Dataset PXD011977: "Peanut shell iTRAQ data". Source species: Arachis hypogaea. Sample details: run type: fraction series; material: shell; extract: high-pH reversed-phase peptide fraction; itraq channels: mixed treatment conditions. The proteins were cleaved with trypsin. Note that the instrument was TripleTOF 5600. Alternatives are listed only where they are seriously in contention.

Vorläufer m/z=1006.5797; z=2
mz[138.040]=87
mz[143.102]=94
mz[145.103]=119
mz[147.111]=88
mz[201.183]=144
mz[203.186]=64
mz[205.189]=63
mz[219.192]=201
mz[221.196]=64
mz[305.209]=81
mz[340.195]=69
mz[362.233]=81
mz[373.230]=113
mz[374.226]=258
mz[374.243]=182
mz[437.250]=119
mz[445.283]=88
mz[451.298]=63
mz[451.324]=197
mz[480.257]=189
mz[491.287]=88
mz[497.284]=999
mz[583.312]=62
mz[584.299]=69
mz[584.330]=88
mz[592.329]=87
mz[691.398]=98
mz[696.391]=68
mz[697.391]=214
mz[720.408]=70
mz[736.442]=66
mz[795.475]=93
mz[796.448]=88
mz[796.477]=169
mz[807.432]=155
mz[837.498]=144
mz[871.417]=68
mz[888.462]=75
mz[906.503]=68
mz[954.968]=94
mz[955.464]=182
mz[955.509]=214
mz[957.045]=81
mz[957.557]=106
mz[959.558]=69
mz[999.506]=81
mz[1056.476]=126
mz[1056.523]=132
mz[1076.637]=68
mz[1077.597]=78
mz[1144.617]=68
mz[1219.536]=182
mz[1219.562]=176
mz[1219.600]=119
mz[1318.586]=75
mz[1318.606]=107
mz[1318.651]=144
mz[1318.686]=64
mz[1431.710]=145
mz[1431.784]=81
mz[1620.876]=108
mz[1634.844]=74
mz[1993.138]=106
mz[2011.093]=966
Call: [iTRAQ8plex]-GETQSVAVVTLGDK[iTRAQ8plex] (prob. 90%)
Modified residues: an iTRAQ 8-plex tag on the N-terminus and an iTRAQ 8-plex tag on K14; Formula: C73[13C]14H150N22[15N]2O29; Theoretical neutral mass: 2011.1411 Da; Precursor mass error: +1.9 ppm; Intensity explained: 7%; Bonds covered: 5 of 13; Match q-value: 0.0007
What each peak is:
362.233,b_1
451.324,y_1
592.329,b_3
736.442,y_4
837.498,y_5
888.462,b_6-H2O